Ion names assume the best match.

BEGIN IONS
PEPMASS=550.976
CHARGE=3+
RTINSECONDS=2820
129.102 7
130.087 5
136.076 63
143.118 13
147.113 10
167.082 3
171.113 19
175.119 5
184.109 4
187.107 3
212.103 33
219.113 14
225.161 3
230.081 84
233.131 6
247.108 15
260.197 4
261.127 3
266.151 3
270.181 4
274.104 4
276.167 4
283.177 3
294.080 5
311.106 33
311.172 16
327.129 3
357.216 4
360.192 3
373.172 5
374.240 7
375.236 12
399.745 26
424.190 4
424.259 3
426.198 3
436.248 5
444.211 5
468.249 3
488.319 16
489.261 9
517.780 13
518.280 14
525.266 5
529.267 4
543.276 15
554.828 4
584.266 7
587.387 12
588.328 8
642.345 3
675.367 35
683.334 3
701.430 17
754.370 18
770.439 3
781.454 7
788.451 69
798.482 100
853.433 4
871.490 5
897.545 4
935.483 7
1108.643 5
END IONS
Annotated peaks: {"798.482": "y7", "399.745": "y7^2", "171.113": "b2", "754.370": "b8", "701.430": "y6", "311.172": "internal-PNV", "488.319": "y4", "543.276": "b6", "143.118": "a2", "587.387": "y5", "375.236": "y3", "781.454": "y7-NH3", "1108.643": "y10", "525.266": "b6-H2O", "373.172": "internal-VSAD", "175.119": "y1", "357.216": "b4", "270.181": "b3", "853.433": "b9", "897.545": "y8", "274.104": "internal-SAD", "554.828": "y10^2", "276.167": "y2", "426.198": "internal-DPNV", "424.259": "internal-PNVI", "327.129": "internal-DPN"}
Call: VAVSADPNVPNVIVTR
ID confidence: 0.99
Chemical formula: C72H123N21O23
Monoisotopic mass: 1649.9101 Da
Matched intensity: 39%
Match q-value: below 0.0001
Residues the ladder does not order: V1-A2, A5-D6, P7-N8
Looks chimeric with: YM(+15.99)LSVDNLK (2+, m/z 549.78): y1 147.113, y2 260.197, b2 311.106, y3 374.240, b3 424.190, y6 675.367, y7 788.451, y8 935.483

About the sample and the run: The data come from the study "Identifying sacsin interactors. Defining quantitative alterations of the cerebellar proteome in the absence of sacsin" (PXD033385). The study's record names Homo sapiens and Mus musculus. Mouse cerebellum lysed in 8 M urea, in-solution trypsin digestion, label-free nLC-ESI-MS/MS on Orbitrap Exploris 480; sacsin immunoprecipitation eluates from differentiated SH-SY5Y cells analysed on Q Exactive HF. Experimental condition: strain: C57BL/6; material: cerebellum; genotype: wild type; extract: whole tissue lysate (8 M urea); method: Orbitrap Exploris 480. The digestion used trypsin. Fragmentation = HCD.